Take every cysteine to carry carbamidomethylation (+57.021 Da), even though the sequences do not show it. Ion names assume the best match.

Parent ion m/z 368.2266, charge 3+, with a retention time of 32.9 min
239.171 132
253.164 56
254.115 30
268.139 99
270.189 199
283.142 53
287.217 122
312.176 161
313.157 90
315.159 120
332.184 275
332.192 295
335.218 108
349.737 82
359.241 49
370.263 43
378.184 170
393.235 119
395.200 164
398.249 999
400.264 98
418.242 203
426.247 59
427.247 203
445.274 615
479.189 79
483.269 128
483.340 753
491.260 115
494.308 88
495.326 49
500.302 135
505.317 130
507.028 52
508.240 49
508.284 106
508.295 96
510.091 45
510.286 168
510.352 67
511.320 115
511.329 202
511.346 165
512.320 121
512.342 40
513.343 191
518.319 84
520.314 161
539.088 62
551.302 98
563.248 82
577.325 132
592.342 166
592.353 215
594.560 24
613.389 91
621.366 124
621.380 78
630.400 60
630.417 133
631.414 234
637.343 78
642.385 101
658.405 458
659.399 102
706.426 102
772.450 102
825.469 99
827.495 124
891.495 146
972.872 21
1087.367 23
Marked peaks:
- b2-NH3, 253.16
- b2, 270.19
- y3-NH3, 315.16
- y3, 332.19
- a3, 370.26
- b3, 398.25
- y4, 445.27
- a4, 483.34
- b4-NH3, 494.31
- b4, 511.33
- y5, 592.34
- a5, 630.40
- b5, 658.41
Ranked matches:
1. LRQLFINAK, 0.98
Modifications: none | Molecular formula: C51H87N15O12 | Theoretical neutral mass: 1101.6659 Da | Precursor error: -7.1 ppm | Cleavages seen: 5 of 8 | Taxon: Candidatus Lokiarchaeum | Neutral mass: 1101.658 Da | Stretches of unproven order: L1-R2, N7-K9

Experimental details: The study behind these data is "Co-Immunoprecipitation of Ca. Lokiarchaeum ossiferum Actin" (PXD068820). Sample from Candidatus Lokiarchaeum ossiferum. Sample details: material: formaldehyde-crosslinked cell lysate; treatment: anti-Lokiactin antibody pull-down; extract: immunoprecipitation, on-bead digest. Cleavage enzyme: trypsin. Acquired on timsTOF HT.